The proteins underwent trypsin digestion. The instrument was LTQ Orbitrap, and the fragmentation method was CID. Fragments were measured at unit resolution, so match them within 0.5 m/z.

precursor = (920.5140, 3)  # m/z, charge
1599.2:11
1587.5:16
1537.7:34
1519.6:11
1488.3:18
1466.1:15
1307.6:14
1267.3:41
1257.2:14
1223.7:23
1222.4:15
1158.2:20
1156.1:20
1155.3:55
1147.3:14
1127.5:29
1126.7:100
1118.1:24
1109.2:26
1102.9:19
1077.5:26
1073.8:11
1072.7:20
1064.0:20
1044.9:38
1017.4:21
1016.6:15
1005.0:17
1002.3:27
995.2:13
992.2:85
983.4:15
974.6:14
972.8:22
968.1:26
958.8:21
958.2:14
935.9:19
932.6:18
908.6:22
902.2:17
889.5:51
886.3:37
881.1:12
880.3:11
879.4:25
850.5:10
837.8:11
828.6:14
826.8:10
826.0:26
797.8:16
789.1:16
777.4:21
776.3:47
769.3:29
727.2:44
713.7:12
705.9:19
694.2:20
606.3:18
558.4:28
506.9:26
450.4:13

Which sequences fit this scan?
LTDKGVIVSPVIGETM(+15.99)TILGLVGDTSK (prob. 99%)

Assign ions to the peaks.
  506.9 y5
  606.3 y6
  776.3 y8
  889.5 y9
  1002.3 y10
  1537.7 y15
  769.3 y15(2+)
  727.2 b7
  1222.4 b12
  828.6 b16(2+)
  879.4 b17(2+)
  935.9 b18(2+)
  992.2 b19(2+)
  1077.5 b21(2+)
  1126.7 b22(2+)
  1155.3 b23(2+)
  983.4 b19-18(2+)
  1118.1 b22-18(2+)
  826.0 y16(2+) or b8
  777.4 y8 M+1

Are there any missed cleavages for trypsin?
Yes, 1: after K4.

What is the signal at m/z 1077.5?
The peak at m/z 1077.5 belongs to b21(2+), i.e. the first 21 residues (LTDKGVIVSPVIGETMTILGL), charge 2+.

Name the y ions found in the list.
y5, y6, y8, y9, y10 and y15.

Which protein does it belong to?
3-deoxy-D-arabinoheptulosonate-7-phosphate synthase (C8U37_10596, A0A2T5IN00), residues 21 to 47.